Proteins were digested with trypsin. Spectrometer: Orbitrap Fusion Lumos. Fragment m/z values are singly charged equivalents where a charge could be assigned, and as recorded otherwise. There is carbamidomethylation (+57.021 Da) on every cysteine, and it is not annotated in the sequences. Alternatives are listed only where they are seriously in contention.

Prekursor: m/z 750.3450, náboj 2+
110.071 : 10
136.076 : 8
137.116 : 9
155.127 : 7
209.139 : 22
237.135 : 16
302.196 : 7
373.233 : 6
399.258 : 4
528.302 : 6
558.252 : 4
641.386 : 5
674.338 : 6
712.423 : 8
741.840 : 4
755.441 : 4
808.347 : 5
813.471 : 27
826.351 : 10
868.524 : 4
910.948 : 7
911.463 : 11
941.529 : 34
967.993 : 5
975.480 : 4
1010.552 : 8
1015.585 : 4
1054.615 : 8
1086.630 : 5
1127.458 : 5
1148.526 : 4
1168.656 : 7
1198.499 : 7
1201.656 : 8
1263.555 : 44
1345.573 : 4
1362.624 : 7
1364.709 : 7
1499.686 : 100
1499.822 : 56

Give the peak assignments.
| m/z | ion |
|---|---|
| 155.127 | y1+ +K(+8.01) |
| 302.196 | y2+ +F |
| 373.233 | y3+ +A |
| 674.338 | y5+ +WD |
| 1148.526 | y9+ |
| 1263.555 | y10+ +D |
| 1362.624 | y11+ +V |
| 237.135 | b2+ +HV |
| 826.351 | b7+ |
| 1127.458 | b9+ +WD |
| 1198.499 | b10+ +A |
| 1345.573 | b11+ +F |
| 137.116 | y1-H2O+ |
| 808.347 | b7-H2O+ |
| 209.139 | a2+ |
| 1499.686 | precursor+ |
| 110.071 | immonium H |

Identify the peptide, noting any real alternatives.
  HVDCQSVWDAFK(+8.01) (high, 99%)